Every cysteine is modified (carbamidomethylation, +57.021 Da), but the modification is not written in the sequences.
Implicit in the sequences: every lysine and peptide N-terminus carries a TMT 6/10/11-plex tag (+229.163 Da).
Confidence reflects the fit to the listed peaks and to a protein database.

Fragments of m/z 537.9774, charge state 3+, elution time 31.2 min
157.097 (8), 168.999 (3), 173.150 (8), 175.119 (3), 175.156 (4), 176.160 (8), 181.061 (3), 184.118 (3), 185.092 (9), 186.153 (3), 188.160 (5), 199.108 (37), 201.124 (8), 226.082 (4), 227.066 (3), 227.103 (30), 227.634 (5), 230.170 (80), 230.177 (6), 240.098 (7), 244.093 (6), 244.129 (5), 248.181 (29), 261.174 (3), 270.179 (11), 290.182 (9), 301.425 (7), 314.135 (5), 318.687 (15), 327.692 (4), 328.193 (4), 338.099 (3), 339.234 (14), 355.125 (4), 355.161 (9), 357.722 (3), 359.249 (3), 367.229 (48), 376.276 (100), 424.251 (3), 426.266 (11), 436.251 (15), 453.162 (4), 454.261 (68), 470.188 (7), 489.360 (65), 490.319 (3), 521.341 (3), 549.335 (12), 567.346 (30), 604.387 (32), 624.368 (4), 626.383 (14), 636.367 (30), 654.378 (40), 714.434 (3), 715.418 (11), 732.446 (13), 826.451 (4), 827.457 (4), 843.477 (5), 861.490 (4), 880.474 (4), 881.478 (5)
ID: HSLSPEQDIK
Conf.: confident, 99%
Calculated monoisotopic mass: 1610.9034 Da
Mass error: +4.3 ppm
Bond coverage: 9 of 9
Order not shown by the fragments: none
Fragment ions: y_1 (376.276) | cleaved tag (230.170) | b_2 (454.261) | y_2 (489.360) | b_1 (367.229) | b_4 (654.378) | internal-PE-CO (199.108) | y_3 (604.387) | b_3 (567.346) | b_4-H2O (636.367) | internal-PE (227.103) | b_2-H2O (436.251) | b_4-H2O^2+ (318.687) | a_1 (339.234) | a_4 (626.383) | y_4 (732.446) | b_3-H2O (549.335) | y_4-NH3 (715.418) | a_2 (426.266) | internal-SP (185.092) | internal-PEQ (355.161) | internal-SP-CO (157.097) | internal-SL (201.124) | internal-PEQD (470.188) | internal-QD (244.093) | b_2^2+ (227.634) | internal-SPE (314.135) | y_5-H2O (843.477) | y_5 (861.490) | b_6 (880.474) | b_4^2+ (327.692) | y_4-H2O^2+ (357.722) | y_1-NH3 (359.249) | b_1^2+ (184.118) | y_4-H2O (714.434)

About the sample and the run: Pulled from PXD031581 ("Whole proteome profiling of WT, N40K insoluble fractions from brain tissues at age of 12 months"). The sample comes from Mus musculus. Conditions of this sample: run type: fraction series; material: hippocampus; time: 12 months of age; extract: RIPA-insoluble fraction (8 M urea, 2% SDS); tmt mix: wild type and N40K transgenic; fraction: 36. Enzyme used for proteolysis: trypsin. Mass spectrometer: Q Exactive HF. Fragmentation method: HCD.